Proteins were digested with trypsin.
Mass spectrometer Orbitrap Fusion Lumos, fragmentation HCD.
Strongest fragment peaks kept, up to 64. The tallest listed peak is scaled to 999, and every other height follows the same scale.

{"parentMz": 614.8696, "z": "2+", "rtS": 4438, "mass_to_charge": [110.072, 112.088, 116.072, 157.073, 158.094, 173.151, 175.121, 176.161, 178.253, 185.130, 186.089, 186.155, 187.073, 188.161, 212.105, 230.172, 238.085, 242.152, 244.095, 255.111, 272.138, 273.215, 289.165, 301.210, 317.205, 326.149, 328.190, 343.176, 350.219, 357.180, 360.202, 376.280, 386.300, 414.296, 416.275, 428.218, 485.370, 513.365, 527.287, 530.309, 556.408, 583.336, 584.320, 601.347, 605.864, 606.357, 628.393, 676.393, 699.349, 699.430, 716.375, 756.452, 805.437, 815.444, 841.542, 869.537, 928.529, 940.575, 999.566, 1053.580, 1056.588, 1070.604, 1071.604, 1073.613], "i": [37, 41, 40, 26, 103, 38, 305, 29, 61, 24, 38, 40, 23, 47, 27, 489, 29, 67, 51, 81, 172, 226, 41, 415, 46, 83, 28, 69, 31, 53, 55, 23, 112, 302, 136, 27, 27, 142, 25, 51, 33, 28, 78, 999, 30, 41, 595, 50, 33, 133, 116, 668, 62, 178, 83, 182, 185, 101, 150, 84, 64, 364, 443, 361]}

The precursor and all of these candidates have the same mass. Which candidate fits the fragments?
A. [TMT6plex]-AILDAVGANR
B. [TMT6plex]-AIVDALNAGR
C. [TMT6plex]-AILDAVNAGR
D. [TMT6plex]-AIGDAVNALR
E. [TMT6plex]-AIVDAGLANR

Candidate E. Totals of matched b and y ions: 9 for A, 11 for B, 5 for C, 6 for D and 16 for E.

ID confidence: 99%
Fragment assignments: 175.12 y1, 289.17 y2, 360.20 y3, 530.31 y5, 601.35 y6, 716.38 y7, 815.44 y8, 928.53 y9, 301.21 b1, 414.30 b2, 513.37 b3, 628.39 b4, 699.43 b5, 756.45 b6, 869.54 b7, 940.58 b8, 158.09 y1-NH3, 272.14 y2-NH3, 343.18 y3-NH3, 584.32 y6-NH3, 699.35 y7-NH3, 273.22 a1, 386.30 a2, 485.37 a3, 841.54 a7, 605.86 parent-H2O^2, 606.36 parent-NH3^2, 185.13 LA internal, 186.09 AN internal, 187.07 DA internal, 242.15 AGL internal, 244.10 DAG internal, 328.19 IVD internal, 357.18 DAGL internal, 112.09 R-NH3 immonium, 230.17 intact tag